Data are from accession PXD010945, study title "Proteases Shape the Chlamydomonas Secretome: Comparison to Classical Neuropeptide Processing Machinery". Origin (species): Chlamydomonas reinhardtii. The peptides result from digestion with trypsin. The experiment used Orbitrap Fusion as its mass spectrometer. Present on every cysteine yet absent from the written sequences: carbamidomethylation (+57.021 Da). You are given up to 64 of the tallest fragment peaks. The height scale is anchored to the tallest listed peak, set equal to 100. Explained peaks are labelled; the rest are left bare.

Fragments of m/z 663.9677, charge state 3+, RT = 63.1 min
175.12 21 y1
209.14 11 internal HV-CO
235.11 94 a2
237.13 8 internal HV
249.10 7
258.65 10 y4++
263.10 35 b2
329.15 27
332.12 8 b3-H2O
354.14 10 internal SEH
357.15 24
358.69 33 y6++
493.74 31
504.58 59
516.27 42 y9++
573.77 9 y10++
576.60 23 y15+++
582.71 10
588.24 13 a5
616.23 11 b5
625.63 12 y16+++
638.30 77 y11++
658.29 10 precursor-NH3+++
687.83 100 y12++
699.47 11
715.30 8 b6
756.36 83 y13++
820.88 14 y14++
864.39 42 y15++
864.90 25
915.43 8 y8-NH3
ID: DFSEHVEDVSEAEANRR (near certain)
Precursor error: -0.6 ppm | Share of listed intensity explained: 78% | Bonds covered: 11 of 16 | Protein: Uncharacterized protein (CHLRE_10g447300v5, A8HZC5) | Residues: 346-362